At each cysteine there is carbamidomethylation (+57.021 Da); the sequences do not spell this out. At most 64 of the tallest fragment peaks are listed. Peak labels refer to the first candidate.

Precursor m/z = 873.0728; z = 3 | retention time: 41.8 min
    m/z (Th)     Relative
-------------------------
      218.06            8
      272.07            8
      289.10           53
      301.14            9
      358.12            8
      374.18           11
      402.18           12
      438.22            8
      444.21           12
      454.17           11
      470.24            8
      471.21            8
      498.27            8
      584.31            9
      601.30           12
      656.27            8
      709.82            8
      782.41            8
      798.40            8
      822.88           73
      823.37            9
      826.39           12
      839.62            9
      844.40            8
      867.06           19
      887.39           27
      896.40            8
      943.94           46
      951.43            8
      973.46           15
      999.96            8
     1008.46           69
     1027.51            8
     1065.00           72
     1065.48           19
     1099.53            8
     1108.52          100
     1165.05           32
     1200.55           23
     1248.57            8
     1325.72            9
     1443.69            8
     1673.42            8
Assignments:
m/z 601.30: y11²⁺
m/z 709.82: y13²⁺
m/z 822.88: y15²⁺
m/z 887.39: y16²⁺
m/z 943.94: y17²⁺
m/z 1008.46: y18²⁺
m/z 1065.00: y19²⁺
m/z 1108.52: y20²⁺
m/z 1165.05: y21²⁺
m/z 1200.55: y22²⁺
m/z 218.06: b2
m/z 289.10: b3
m/z 402.18: b4
m/z 973.46: b9
m/z 498.27: y4-NH3
m/z 999.96: y18-NH3²⁺
m/z 1099.53: y20-H2O²⁺
m/z 374.18: a4
m/z 867.06: prec-H2O³⁺
Leading candidate: CGALSLELEPEGCPENTGTSPSRR
How sure: 90%
Other possibilities: -
Bond coverage: 10 of 23
Precursor neutral mass: 2616.197 Da

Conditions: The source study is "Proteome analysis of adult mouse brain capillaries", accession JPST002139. This one is from Mus musculus. Sample conditions: time: adult. Digest: trypsin. Acquisition instrument: TripleTOF 5600.